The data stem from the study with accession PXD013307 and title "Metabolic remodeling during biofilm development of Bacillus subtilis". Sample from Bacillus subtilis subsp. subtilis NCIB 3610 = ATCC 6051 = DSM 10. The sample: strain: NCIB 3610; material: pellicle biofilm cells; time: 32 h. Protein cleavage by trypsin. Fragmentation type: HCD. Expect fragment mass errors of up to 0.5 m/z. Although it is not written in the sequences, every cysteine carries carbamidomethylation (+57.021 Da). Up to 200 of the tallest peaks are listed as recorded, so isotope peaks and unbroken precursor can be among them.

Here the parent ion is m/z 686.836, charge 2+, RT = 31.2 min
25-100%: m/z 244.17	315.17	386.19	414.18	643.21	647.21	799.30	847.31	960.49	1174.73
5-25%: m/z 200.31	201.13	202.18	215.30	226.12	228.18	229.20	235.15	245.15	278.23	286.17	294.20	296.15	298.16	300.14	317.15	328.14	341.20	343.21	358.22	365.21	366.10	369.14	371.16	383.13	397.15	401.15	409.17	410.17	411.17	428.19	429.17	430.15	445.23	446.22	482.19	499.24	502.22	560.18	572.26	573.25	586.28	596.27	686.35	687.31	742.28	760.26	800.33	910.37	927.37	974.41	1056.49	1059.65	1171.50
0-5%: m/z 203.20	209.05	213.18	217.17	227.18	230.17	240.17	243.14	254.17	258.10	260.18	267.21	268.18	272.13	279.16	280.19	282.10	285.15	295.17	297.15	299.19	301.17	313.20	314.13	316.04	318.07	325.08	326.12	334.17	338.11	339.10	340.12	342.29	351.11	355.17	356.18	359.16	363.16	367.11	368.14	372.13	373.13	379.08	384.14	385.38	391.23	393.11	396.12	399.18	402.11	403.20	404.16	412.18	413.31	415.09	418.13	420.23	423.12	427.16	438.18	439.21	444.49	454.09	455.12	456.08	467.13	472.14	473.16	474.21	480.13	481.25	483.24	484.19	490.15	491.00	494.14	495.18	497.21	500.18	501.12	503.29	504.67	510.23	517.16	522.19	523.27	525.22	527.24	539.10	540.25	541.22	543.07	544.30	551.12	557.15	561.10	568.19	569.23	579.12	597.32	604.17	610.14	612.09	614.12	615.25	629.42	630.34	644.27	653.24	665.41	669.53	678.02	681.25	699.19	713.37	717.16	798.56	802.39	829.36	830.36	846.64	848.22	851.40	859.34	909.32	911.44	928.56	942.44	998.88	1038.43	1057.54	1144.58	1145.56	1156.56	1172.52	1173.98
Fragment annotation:
* 201.13 = a2
* 229.20 = b2
* 258.10 = a3
* 286.17 = b3
* 294.20 = y2
* 365.21 = y3
* 399.18 = b4
* 502.22 = y4
* 503.29 = y4 iso1
* 647.21 = y5-H2O
* 665.41 = y5
* 802.39 = y6
* 974.41 = y8
* 1144.58 = y10
* 1145.56 = y10 iso1
Putative peptide: DLGLDGHYHAFK (prob. 90%)
Modified residues: none | Calculated mass: 1371.6571 Da | Bonds covered: 8 of 11 | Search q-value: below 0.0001 | From protein: Shikimate dehydrogenase (NADP(+)) (aroE, P54374) | Residues whose order the peaks leave open: D1-L2, D5-G6, F11-K12